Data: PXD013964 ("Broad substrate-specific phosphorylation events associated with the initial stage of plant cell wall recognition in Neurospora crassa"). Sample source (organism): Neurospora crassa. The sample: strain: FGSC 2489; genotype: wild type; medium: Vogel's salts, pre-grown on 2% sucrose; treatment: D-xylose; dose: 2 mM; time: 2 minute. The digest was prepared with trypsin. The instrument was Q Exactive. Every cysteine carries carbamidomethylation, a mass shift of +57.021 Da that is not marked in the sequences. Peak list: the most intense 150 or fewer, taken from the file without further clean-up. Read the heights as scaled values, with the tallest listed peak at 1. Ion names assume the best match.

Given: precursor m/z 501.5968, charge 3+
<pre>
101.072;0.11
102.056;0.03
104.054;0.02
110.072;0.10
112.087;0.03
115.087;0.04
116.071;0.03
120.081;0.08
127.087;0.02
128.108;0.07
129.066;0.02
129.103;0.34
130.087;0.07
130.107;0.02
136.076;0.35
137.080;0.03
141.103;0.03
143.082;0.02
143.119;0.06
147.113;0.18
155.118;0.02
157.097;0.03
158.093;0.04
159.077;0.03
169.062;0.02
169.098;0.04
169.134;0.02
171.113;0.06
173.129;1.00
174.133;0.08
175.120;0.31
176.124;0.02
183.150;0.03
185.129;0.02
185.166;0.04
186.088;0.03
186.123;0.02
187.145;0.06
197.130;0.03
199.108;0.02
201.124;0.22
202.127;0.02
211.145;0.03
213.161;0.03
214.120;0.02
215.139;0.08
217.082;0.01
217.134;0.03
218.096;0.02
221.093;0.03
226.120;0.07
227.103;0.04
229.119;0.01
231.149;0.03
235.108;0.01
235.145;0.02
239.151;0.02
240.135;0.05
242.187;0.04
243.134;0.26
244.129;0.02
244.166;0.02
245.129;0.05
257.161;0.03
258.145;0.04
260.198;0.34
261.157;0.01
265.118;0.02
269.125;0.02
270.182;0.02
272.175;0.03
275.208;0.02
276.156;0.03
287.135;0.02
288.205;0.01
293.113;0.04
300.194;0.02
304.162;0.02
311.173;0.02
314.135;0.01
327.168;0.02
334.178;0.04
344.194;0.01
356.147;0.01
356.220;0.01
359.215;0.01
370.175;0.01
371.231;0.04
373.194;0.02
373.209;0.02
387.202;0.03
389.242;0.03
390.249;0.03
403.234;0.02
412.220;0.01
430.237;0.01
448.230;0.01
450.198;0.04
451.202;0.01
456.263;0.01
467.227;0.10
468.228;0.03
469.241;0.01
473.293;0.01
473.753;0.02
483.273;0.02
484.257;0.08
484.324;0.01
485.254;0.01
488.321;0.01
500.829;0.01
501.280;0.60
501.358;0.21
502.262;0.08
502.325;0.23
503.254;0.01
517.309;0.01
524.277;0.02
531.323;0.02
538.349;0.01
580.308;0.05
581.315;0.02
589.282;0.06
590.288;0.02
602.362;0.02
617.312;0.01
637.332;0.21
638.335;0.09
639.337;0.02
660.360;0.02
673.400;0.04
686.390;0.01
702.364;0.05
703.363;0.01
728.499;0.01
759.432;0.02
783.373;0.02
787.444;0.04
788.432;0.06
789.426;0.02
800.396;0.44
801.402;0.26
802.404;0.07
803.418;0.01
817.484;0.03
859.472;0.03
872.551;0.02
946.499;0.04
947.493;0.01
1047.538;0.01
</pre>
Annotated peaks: 112.087: immonium R-NH3 | 129.103: a2+ | 130.107: a2+ M+1 | 157.097: b2+ | 158.093: y1-NH3+ | 175.120: y1+ | 176.124: y1+ M+1 | 242.187: a3+ | 257.161: y4-H2O++ | 270.182: b3+ | 403.234: y3+ | 430.237: y8++ | 473.753: y9++ | 524.277: y10++ | 531.323: y4+ | 602.362: y5+ | 617.312: y12++ | 673.400: y6+ | 702.364: y14++ | 788.432: y7+ | 859.472: y8+ | 946.499: y9+ | 1047.538: y10+
Interpretation: VGLADTSADAAKLDR
Reliability: 99%
Modified residues: none | Monoisotopic mass: 1501.7736 Da | Mass error: -3.4 ppm | Intensity explained: 14% | Protein: GCN20 (NCU04051, Q7RZG5) | Residues: 302-316 | Organism: Neurospora crassa | Order not fixed by the main ion series: A4-D5, L13-D14